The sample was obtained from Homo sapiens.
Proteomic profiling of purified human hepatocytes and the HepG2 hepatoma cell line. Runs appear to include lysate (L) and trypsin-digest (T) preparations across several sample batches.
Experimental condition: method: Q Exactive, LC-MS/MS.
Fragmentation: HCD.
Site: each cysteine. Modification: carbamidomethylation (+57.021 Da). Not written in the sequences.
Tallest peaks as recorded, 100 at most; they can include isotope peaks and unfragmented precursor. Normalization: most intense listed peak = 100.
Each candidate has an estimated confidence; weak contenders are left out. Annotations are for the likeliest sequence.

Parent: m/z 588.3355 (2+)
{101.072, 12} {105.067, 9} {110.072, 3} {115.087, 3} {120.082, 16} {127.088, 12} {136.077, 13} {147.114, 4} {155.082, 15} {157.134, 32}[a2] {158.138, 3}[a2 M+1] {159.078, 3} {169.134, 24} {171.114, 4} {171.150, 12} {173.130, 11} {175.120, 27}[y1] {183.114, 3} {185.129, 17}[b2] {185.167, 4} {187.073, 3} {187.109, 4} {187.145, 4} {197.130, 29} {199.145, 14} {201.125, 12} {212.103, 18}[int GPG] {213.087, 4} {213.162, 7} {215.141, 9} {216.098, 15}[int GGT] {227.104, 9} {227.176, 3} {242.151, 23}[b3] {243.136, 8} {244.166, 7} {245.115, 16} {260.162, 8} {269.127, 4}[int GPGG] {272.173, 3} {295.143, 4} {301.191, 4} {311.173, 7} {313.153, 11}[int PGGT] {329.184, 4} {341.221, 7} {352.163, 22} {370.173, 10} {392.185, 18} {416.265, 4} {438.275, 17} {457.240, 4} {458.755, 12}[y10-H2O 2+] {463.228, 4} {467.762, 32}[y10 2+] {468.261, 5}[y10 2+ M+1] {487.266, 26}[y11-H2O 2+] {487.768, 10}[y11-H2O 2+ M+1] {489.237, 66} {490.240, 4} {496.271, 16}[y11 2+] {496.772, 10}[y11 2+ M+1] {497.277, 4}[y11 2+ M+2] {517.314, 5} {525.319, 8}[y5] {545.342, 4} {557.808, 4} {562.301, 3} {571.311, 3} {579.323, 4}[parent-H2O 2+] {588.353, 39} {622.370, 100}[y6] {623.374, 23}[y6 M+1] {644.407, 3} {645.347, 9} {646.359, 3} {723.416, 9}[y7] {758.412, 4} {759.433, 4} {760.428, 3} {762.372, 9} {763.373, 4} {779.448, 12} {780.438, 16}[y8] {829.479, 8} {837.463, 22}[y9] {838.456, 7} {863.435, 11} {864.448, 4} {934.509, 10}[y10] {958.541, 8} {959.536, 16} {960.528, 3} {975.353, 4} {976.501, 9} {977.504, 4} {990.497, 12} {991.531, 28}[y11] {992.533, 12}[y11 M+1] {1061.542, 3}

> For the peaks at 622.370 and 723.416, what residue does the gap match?
They sit 101.046 apart, and that matches threonine (T) (residue mass 101.048).

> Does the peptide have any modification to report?
Modifications to report: none.

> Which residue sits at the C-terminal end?
Arginine, R.

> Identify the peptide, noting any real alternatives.
ALGPGGTPGPPVR
Conf.: firm, 99%

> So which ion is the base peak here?
It is y6 at m/z 622.370: the last 6 residues (PGPPVR), charge 1+.

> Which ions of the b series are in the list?
b2 and b3.

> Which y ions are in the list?
y1, y5, y6, y7, y8, y9, y10 and y11.

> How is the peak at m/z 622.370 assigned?
m/z 622.370, ion y6, the last 6 residues (PGPPVR), charge 1+.